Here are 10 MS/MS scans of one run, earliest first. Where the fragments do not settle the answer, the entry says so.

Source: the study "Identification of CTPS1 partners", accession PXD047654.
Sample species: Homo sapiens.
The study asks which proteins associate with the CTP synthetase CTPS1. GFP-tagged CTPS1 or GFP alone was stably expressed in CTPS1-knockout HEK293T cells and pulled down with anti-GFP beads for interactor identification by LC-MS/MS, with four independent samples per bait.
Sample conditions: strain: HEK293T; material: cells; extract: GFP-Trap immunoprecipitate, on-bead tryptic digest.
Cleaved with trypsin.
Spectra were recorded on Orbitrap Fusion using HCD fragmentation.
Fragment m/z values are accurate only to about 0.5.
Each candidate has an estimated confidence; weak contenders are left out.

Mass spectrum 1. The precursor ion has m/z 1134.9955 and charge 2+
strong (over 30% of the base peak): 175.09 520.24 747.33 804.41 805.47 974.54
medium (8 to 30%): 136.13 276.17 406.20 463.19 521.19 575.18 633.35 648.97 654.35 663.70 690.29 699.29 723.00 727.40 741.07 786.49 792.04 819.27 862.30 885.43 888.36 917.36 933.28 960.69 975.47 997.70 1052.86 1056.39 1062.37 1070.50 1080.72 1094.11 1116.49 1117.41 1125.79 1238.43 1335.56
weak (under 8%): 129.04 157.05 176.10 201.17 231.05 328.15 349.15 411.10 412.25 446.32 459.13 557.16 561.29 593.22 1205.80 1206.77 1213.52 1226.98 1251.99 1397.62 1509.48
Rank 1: QFTSSSSM[Oxidation]KGSC[Trioxidation]GIGGGIGGGSSR
Certainty: high, 90%
What each peak is:
- y_1-H2O, 157.05
- y_1, 175.09
- b_2, 276.17
- y_4, 406.20
- y_5, 463.19
- y_6, 520.24
- y_6 13C, 521.19
- y_7, 633.35
- y_8, 690.29
- y_16++, 699.29
- y_9, 747.33
- y_10, 804.41
- y_10 13C, 805.47
- y_11, 917.36
- y_12, 974.54
- y_12 13C, 975.47
- y_22++, 997.70
- a_11, 1116.49
- prec-H2O++, 1125.79
- b_13-NH3, 1335.56
- y_16, 1397.62

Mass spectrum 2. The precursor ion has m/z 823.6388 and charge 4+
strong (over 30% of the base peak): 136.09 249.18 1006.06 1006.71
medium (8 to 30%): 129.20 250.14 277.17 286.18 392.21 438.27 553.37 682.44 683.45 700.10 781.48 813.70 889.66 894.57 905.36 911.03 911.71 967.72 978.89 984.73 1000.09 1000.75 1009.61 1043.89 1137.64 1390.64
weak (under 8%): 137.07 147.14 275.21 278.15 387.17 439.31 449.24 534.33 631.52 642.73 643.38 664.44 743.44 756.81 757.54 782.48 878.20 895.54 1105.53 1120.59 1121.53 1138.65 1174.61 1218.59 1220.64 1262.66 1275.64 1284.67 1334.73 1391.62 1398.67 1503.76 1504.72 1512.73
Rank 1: YLDGLTAERTSQN[Deamidated]SELNNM[Oxidation]QDLVEDYKK
Certainty: very low, 35%
Alternative assignments: YLDGLTAER[Deamidated]TSQNSELNNM[Oxidation]QDLVEDYKK, very low, 25%; YLDGLTAERTSQNSELN[Deamidated]NM[Oxidation]QDLVEDYKK, very low, 15%; YLDGLTAERTSQ[Deamidated]NSELNNM[Oxidation]QDLVEDYKK, very low, 10%
What each peak is, taking the likeliest candidate:
- y_1-H2O, 129.20
- imm Y, 136.09
- y_1, 147.14
- a_2, 249.18
- y_2, 275.21
- b_2, 277.17
- b_3, 392.21
- y_3, 438.27
- y_3 13C, 439.31
- b_4, 449.24
- a_5, 534.33
- y_4, 553.37
- y_5-H2O, 664.44
- y_5, 682.44
- y_5 13C, 683.45
- y_11++, 700.10
- y_6, 781.48
- y_6 13C, 782.48
- y_13++, 813.70
- y_14++, 878.20
- y_7, 894.57
- y_7 13C, 895.54
- y_23+++, 911.03
- y_25+++, 967.72
- y_16++, 978.89
- y_26+++, 1006.06
- y_8, 1009.61
- y_9, 1137.64
- y_9 13C, 1138.65
- y_10, 1284.67
- y_11, 1398.67
- y_12, 1512.73

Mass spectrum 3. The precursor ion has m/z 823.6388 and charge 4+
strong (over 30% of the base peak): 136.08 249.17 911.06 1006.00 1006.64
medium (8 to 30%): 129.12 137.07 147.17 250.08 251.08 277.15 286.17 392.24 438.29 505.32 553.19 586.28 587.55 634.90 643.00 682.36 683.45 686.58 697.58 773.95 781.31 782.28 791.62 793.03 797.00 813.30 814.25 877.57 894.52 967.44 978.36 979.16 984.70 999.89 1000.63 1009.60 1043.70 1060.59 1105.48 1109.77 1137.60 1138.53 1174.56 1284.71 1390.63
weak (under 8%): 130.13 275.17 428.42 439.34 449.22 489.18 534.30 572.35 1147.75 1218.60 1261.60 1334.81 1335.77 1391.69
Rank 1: YLDGLTAERTSQN[Deamidated]SELNNM[Oxidation]QDLVEDYKK
Certainty: very low, 25%
Alternative assignments: YLDGLTAERTSQ[Deamidated]NSELNNM[Oxidation]QDLVEDYKK, very low, 20%; YLDGLTAER[Deamidated]TSQNSELNNM[Oxidation]QDLVEDYKK, very low, 15%; YLDGLTAERTSQNSELNN[Deamidated]M[Oxidation]QDLVEDYKK, very low, 15%
What each peak is, taking the likeliest candidate:
- y_1-H2O, 129.12
- imm Y, 136.08
- y_1, 147.17
- a_2, 249.17
- y_2, 275.17
- b_2, 277.15
- b_3, 392.24
- y_3, 438.29
- b_4, 449.22
- y_8++, 505.32
- a_5, 534.30
- y_4, 553.19
- y_10++, 643.00
- y_5, 682.36
- y_5 13C, 683.45
- y_6, 781.31
- y_6 13C, 782.28
- y_7, 894.52
- y_23+++, 911.06
- y_16++, 979.16
- y_26+++, 1006.00
- y_8, 1009.60
- y_9, 1137.60
- y_9 13C, 1138.53
- y_10, 1284.71
- b_12, 1335.77

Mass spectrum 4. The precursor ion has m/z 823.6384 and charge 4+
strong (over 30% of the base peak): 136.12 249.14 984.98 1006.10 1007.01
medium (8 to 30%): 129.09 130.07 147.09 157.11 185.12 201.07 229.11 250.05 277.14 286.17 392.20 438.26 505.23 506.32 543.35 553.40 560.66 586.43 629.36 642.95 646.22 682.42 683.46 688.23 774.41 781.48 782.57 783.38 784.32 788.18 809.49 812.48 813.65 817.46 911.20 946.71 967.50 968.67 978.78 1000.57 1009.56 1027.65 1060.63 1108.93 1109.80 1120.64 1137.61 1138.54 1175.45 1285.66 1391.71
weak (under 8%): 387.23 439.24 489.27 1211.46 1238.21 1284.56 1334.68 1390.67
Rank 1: YLDGLTAERTSQNSELNN[Deamidated]M[Oxidation]QDLVEDYKK
Certainty: very low, 30%
Alternative assignments: YLDGLTAERTSQNSELNNM[Oxidation]Q[Deamidated]DLVEDYKK, very low, 20%; YLDGLTAERTSQN[Deamidated]SELNNM[Oxidation]QDLVEDYKK, very low, 15%; YLDGLTAERTSQNSELN[Deamidated]NM[Oxidation]QDLVEDYKK, very low, 10%
What each peak is, taking the likeliest candidate:
- y_1-H2O, 129.09
- imm Y, 136.12
- y_1, 147.09
- a_2, 249.14
- b_2, 277.14
- b_3, 392.20
- y_3, 438.26
- y_4, 553.40
- y_10++, 642.95
- y_5, 682.42
- y_5 13C, 683.46
- y_6, 781.48
- y_26+++, 1006.10
- y_8, 1009.56
- b_10, 1120.64
- y_9, 1137.61
- y_9 13C, 1138.54
- y_10, 1284.56

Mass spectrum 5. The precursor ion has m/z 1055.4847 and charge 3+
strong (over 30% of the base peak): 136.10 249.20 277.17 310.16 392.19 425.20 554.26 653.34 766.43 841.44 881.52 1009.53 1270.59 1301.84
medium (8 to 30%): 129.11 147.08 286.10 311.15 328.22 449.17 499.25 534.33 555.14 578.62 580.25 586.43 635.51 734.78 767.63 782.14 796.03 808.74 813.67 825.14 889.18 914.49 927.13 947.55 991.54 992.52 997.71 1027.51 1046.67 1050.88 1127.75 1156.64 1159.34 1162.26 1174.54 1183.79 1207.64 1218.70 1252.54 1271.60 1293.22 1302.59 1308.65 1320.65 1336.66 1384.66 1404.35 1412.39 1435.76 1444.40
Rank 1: YLDGLTAERTSQ[Deamidated]NSELNNM[Oxidation]QDLVEDYK via the M+1 peak
Certainty: low, 60%
Alternative assignments: YLDGLTAERTSQN[Deamidated]SELNNM[Oxidation]QDLVEDYK via the M+1 peak, very low, 25%
What each peak is, taking the likeliest candidate:
- y_1-H2O, 129.11
- imm Y, 136.10
- y_1, 147.08
- a_2, 249.20
- b_2, 277.17
- y_2, 310.16
- b_3, 392.19
- y_3, 425.20
- b_4, 449.17
- a_5, 534.33
- y_4, 554.26
- y_4 13C, 555.14
- y_5, 653.34
- y_6, 766.43
- y_6 13C, 767.63
- b_15-H2O++, 825.14
- y_7, 881.52
- y_15++, 914.49
- b_17++, 947.55
- y_8-H2O or a_9, 991.54
- y_8, 1009.53
- y_9, 1156.64
- b_11, 1207.64
- y_10-H2O, 1252.54
- y_10, 1270.59
- y_10 13C, 1271.60
- y_22++, 1301.84
- a_12, 1308.65
- b_12, 1336.66
- y_11, 1384.66
- y_25++, 1444.40

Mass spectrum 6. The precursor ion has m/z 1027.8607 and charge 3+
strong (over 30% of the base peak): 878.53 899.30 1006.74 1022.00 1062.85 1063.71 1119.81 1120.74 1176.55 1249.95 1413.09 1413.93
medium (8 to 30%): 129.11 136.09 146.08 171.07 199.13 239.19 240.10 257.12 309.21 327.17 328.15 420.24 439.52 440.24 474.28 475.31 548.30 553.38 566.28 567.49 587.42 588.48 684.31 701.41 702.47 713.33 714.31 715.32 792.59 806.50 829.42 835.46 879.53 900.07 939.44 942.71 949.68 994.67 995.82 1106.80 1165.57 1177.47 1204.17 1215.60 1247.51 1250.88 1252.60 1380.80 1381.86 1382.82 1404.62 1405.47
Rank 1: QQPTQFINPETPGYVGFANLPNQVHRK via the M+1 peak
Certainty: moderate, 65%
Alternative assignments: QQPTQFINPETPGYVGFAN[Deamidated]LPNQVHRK, very low, 10%; QQPTQ[Deamidated]FINPETPGYVGFANLPNQVHRK, very low, 5%
What each peak is, taking the likeliest candidate:
- y_1-H2O or b_2++, 129.11
- imm Y, 136.09
- b_2-H2O, 239.19
- b_2-NH3, 240.10
- b_2, 257.12
- y_3, 440.24
- y_9++, 553.38
- b_5-NH3, 566.28
- y_15+++, 567.49
- b_6-NH3, 713.33
- b_6-NH3 13C, 714.31
- b_14-H2O++, 792.59
- y_7, 878.53
- y_16++, 899.30
- b_8-H2O, 939.44
- y_17++, 949.68
- y_19++, 1062.85
- y_20++, 1119.81
- b_10-H2O, 1165.57
- y_10, 1176.55
- y_10 13C, 1177.47
- y_22++, 1249.95
- y_12, 1380.80
- y_12 13C, 1381.86
- y_25++, 1413.09

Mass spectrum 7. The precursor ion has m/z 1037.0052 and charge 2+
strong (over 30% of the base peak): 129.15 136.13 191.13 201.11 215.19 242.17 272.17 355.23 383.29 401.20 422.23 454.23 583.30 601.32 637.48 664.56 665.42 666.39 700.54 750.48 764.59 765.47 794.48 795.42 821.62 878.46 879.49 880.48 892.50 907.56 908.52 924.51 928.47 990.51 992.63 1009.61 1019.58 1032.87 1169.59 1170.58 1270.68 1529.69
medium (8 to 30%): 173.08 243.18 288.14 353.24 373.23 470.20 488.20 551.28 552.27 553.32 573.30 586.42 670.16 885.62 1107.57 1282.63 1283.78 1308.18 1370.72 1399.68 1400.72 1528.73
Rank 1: AEAESLYQSKYEELQITA
Certainty: very high, 99%
What each peak is:
- imm Y, 136.13
- a_2 or y_2-H2O, 173.08
- y_2, 191.13
- b_2, 201.11
- b_3, 272.17
- a_4, 373.23
- b_4-H2O, 383.29
- b_4, 401.20
- b_5-H2O, 470.20
- b_5, 488.20
- a_6, 573.30
- b_6-H2O, 583.30
- b_6, 601.32
- b_12++, 700.54
- b_14++, 821.62
- b_15++, 885.62
- b_8, 892.50
- b_17++ or y_17-H2O++, 992.63
- b_10, 1107.57
- b_11, 1270.68
- b_12, 1399.68
- b_12 13C, 1400.72
- b_13, 1528.73
- b_13 13C, 1529.69

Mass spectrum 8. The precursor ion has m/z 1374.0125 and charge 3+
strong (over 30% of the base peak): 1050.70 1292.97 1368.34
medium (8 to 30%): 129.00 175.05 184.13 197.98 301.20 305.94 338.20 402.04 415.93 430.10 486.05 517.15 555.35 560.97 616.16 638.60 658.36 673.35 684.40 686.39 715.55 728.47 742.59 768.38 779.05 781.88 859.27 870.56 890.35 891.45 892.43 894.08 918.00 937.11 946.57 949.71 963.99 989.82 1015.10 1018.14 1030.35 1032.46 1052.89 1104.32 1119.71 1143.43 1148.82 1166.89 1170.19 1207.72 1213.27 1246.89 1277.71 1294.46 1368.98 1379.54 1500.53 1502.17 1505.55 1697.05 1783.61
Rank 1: KDIENQYETQITQIEHEVSSSGQEVQSSAKEVTQLR via the M+1 peak
Certainty: high, 85%
What each peak is:
- y_1, 175.05
- b_6 or y_6-NH3, 728.47
- b_7, 891.45
- b_27+++, 1030.35
- b_17++, 1050.70
- y_21++ or b_19++, 1143.43
- y_11, 1246.89
- y_34+++, 1292.97
- y_25++, 1379.54

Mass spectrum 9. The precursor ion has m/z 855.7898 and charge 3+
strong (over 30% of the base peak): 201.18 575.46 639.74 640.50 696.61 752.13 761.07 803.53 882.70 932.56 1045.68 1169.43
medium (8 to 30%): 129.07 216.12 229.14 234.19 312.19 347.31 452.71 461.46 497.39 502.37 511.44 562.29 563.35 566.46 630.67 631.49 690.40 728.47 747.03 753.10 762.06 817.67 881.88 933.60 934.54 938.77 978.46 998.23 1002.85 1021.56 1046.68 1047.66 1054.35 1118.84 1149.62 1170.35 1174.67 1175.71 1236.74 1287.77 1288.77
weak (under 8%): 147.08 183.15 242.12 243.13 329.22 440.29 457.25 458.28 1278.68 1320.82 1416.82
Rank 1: EVTQ[Deamidated]LRHGVQELEIELQSQLSK
Certainty: moderate, 65%
Alternative assignments: EVTQLRHGVQ[Deamidated]ELEIELQSQLSK, very low, 15%
What each peak is, taking the likeliest candidate:
- y_1-H2O, 129.07
- y_1, 147.08
- a_2, 201.18
- y_2-H2O, 216.12
- b_2, 229.14
- y_2, 234.19
- b_3-H2O, 312.19
- y_3-H2O, 329.22
- y_3, 347.31
- y_4-H2O, 457.25
- y_4-NH3, 458.28
- b_9++, 511.44
- y_5, 562.29
- y_5 13C, 563.35
- b_10++, 575.46
- b_11++, 639.74
- y_6, 690.40
- b_12++, 696.61
- b_6, 728.47
- b_13-H2O++, 752.13
- b_13++, 761.07
- y_7, 803.53
- b_14++, 817.67
- b_15++, 881.88
- y_8, 932.56
- y_8 13C, 933.60
- b_16++, 938.77
- b_17++, 1002.85
- b_9, 1021.56
- y_9, 1045.68
- y_9 13C, 1046.68
- y_18++, 1054.35
- y_19++, 1118.84
- b_10, 1149.62
- y_20++, 1169.43
- y_10, 1174.67
- b_11, 1278.68
- y_11, 1287.77
- y_11 13C, 1288.77
- y_12, 1416.82

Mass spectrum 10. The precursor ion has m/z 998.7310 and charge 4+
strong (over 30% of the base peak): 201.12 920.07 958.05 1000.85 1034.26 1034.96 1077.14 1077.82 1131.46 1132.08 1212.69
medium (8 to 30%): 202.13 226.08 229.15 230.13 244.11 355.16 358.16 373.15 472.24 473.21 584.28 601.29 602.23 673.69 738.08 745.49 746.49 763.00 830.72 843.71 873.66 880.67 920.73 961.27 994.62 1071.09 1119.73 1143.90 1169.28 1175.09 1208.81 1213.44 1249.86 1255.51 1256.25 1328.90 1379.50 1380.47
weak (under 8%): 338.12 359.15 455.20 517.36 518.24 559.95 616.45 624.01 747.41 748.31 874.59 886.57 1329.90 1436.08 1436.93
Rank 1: DIEN[Deamidated]QYETQITQIEHEVSSSGQEVQSSAKEVTQLR
Certainty: very low, 35%
Alternative assignments: DIENQ[Deamidated]YETQITQIEHEVSSSGQEVQSSAKEVTQLR, very low, 30%; DIENQYETQITQIEHEVSSSGQEVQ[Deamidated]SSAKEVTQLR, very low, 10%; DIENQYETQITQIEHEVSSSGQ[Deamidated]EVQSSAKEVTQLR, very low, 10%
What each peak is, taking the likeliest candidate:
- a_2, 201.12
- b_2, 229.15
- b_3, 358.16
- y_6++, 373.15
- b_4-H2O, 455.20
- y_4, 517.36
- y_10++, 559.95
- b_5-NH3, 584.28
- b_5, 601.29
- b_5 13C, 602.23
- y_5, 616.45
- y_11++, 624.01
- y_12++, 673.69
- y_13++, 738.08
- y_6, 745.49
- y_21+++, 763.00
- y_15++, 830.72
- y_23+++, 843.71
- y_7, 873.66
- y_7 13C, 874.59
- y_25+++, 920.07
- y_18++, 961.27
- y_28+++, 1034.26
- b_18-H2O++ or y_29-H2O+++, 1071.09
- y_29+++, 1077.14
- y_30+++, 1131.46
- y_21++, 1143.90
- y_32+++, 1212.69
- y_33+++ or y_23-H2O++, 1255.51
- y_24++, 1328.90
- y_25++, 1379.50
- y_26++, 1436.08